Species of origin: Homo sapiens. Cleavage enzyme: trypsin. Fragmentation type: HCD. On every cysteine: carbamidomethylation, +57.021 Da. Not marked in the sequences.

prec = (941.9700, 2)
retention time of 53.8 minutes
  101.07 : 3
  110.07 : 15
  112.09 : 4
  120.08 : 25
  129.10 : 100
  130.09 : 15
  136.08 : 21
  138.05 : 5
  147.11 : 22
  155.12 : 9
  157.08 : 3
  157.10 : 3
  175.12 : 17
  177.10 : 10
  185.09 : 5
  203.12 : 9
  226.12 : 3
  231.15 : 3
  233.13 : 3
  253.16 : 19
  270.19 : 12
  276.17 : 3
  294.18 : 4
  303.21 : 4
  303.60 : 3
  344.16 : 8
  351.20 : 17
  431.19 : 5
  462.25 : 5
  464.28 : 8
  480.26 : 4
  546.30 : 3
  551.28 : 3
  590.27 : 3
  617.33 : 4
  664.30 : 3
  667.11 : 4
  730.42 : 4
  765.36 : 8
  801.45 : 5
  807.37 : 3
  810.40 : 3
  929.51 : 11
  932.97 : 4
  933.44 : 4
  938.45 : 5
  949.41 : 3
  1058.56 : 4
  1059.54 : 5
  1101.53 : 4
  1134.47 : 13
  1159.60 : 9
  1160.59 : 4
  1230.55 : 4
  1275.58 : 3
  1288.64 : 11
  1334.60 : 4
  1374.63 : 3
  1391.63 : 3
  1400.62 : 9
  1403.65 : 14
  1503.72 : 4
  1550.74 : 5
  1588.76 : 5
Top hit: GFKFDETEQALANERK - very high, 99%
Molecular formula: C82H127N23O28; Calculated monoisotopic mass: 1881.9221 Da; Precursor error: +1.8 ppm; Bond coverage: 12 of 15; Protein: Probable ATP-dependent RNA helicase DDX46 (DDX46, Q7L014); Position in protein: 777-792; Neutral mass: 1881.925 Da
Assigned peaks: {"101.07": "Imm-Q", "112.09": "Imm-R-NH3", "120.08": "Imm-F", "129.10": "y1-H2O", "130.09": "y1-NH3", "147.11": "y1", "177.10": "a2", "303.21": "y2", "462.25": "b4-H2O", "480.26": "b4", "546.30": "y4", "617.33": "y5", "730.42": "y6", "801.45": "y7", "807.37": "b7-H2O", "929.51": "y8", "933.44": "prec-NH3^2", "1058.56": "y9", "1159.60": "y10", "1288.64": "y11", "1550.74": "y13"}